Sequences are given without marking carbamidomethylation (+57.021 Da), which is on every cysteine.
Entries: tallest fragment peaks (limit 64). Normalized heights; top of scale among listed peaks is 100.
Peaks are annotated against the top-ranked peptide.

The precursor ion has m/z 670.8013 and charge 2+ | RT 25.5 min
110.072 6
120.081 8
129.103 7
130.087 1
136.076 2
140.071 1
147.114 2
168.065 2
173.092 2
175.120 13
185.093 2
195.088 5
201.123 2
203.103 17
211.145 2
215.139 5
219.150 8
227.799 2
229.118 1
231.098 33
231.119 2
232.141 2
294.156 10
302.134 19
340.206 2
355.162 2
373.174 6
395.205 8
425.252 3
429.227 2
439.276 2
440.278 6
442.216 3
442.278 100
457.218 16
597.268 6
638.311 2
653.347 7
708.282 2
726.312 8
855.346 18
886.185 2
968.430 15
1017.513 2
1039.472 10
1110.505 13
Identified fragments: 175.120 = y1, 232.141 = y2, 395.205 = y3, 597.268 = y5, 726.312 = y6, 855.346 = y7, 968.430 = y8, 1039.472 = y9, 1110.505 = y10, 231.098 = b2, 302.134 = b3, 373.174 = b4, 708.282 = y6-H2O, 355.162 = b4-H2O, 203.103 = a2, 136.076 = imm Y
Proposed sequence: TEAALEESDYGR - 99%
Formula: C55H85N15O24
Calculated monoisotopic mass: 1339.5892 Da
Explained intensity: 45%
Bonds covered: 9 of 11
Protein match: DUF58 domain-containing protein (MXAN_4679, Q1D3C8)

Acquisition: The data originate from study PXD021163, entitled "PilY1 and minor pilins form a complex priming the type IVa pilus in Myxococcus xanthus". Taxon: Myxococcus xanthus DK 1622. Experimental condition: strain: DK1622 derivative. Proteins were digested with trypsin. For these measurements the instrument was Q Exactive.